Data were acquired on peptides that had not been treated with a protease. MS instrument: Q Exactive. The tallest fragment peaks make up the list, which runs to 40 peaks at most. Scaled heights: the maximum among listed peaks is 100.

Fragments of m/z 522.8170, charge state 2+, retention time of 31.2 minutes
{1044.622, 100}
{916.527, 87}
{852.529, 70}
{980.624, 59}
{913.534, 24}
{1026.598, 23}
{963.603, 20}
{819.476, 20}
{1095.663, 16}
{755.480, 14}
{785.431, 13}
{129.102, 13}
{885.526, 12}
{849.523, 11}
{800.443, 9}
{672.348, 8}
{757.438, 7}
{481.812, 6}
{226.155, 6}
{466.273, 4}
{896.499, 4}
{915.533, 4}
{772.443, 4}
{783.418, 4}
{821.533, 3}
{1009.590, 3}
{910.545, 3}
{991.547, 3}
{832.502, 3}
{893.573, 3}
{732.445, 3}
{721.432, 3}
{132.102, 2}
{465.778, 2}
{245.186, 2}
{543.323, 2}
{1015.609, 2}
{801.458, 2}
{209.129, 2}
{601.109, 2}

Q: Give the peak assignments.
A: y_1 at 132.102 | y_2 at 245.186 | y_6 at 732.445 | y_7 at 819.476 | y_8 at 916.527 | b_2 at 226.155 | b_7 at 800.443 | b_8 at 913.534 | y_7-CH4SO at 755.480 | y_7-H2O at 801.458 | y_8-CH4SO at 852.529 | b_2-NH3 at 209.129 | b_7-NH3 at 783.418 | b_8-NH3 at 896.499 | precursor at 1044.622 | int(PSARM[Oxidation]L) at 672.348

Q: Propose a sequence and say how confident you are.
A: KPSARM[Oxidation]LLL
Estimated probability: 99%

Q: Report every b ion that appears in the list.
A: b2, b7 and b8.

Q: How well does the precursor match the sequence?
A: Computed m/z 522.8153, giving +3.2 ppm error.

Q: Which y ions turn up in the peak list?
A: y1, y2, y6, y7 and y8.

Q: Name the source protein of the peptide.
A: Pyridoxine-5'-phosphate oxidase (PNPO, Q9NVS9), residues 91 to 99.